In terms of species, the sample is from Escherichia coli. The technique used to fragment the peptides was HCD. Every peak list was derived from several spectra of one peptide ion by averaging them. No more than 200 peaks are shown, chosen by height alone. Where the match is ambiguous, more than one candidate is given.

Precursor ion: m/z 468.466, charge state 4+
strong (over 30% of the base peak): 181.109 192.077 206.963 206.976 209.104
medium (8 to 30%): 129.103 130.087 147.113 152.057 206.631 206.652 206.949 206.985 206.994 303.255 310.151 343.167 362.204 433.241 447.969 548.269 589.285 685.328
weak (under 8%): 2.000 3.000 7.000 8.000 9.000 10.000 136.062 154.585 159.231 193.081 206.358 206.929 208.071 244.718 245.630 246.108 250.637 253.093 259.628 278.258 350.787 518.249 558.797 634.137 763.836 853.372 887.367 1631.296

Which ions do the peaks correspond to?
147.11 y(1), 362.20 y(4), 433.24 y(5), 548.27 y(6), 685.33 y(7), 343.17 y(7)^2, 209.10 b(2), 310.15 b(3), 518.25 b(5), 259.63 b(5)^2, 589.29 b(6), 129.10 y(1)-H2O, 130.09 y(1)-NH3, 181.11 a(2)

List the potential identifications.
1. HATAHAHEHGHHDAGGTK (almost certain)

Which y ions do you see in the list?
y1, y4, y5, y6 and y7.